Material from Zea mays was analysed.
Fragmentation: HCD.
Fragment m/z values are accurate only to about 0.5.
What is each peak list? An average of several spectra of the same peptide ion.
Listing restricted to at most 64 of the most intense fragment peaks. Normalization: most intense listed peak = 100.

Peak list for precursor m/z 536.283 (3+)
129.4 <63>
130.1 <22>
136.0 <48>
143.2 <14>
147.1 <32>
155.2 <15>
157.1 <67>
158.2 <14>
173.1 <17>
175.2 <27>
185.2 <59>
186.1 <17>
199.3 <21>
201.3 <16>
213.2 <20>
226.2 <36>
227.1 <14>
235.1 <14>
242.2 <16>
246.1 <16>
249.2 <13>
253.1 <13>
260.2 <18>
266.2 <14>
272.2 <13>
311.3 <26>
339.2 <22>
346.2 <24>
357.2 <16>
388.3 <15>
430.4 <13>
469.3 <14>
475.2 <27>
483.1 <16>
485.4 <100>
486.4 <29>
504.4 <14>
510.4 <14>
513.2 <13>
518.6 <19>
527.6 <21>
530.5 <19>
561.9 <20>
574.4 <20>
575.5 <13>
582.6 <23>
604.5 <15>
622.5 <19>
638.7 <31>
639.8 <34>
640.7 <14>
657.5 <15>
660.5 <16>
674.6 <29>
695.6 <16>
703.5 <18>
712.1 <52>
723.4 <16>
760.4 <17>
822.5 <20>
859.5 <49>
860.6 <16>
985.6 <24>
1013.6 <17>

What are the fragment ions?
136.0 is imm Y, 147.1 is y1, 157.1 is a2, 185.2 is b2, 242.2 is b3, 260.2 is y2, 311.3 is b4-H2O, 388.3 is y4, 475.2 is y13+++, 485.4 is y5, 486.4 is y5 M+1, 530.5 is parent-H2O+++, 561.9 is b10++, 622.5 is y6, 638.7 is b12++, 639.8 is y11++, 674.6 is b13++ or y12-H2O++, 712.1 is y13++, 723.4 is b7, 822.5 is b8, 985.6 is b9, 1013.6 is y9

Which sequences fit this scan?
ALGSHQEVYHPGALK (0.99)